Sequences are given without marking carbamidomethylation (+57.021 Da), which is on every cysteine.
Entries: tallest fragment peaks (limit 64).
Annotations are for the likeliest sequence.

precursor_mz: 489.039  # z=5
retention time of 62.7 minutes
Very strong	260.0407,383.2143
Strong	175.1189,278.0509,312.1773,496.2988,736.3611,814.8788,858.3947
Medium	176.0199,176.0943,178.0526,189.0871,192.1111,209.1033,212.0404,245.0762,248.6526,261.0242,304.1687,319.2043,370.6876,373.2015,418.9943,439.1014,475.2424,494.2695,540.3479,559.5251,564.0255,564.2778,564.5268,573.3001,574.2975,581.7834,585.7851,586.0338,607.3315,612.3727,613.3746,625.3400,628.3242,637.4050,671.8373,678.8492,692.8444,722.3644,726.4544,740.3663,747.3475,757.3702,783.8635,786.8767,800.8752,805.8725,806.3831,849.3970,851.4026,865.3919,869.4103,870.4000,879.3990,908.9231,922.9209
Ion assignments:
175.12,y1
312.18,y2
383.21,y3
192.11,y3 2+
496.30,y4
248.65,y4 2+
625.34,y5
740.37,y6
370.69,y6 2+
869.41,y7
783.86,y13 2+
189.09,b2
574.30,b6
722.36,b14 2+
786.88,b15 2+
851.40,b16 2+
908.92,b17 2+
607.33,y5-H2O
304.17,y5-H2O 2+
Candidates, best first:
#1 TSGTRATSLGRPEEEEDELAHR [99%]
Modifications: none
Molecular formula: C98H161N33O40
Share of listed intensity explained: 38%
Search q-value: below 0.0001
Protein's organism: Homo sapiens
Precursor neutral mass: 2440.159 Da
Residues the ladder does not order: T1-S2, G3-A6, T7-L9, G10-E14

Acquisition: Species in the dataset: Homo sapiens and Mus musculus. enzyme=trypsin. Acquisition was done on Q Exactive.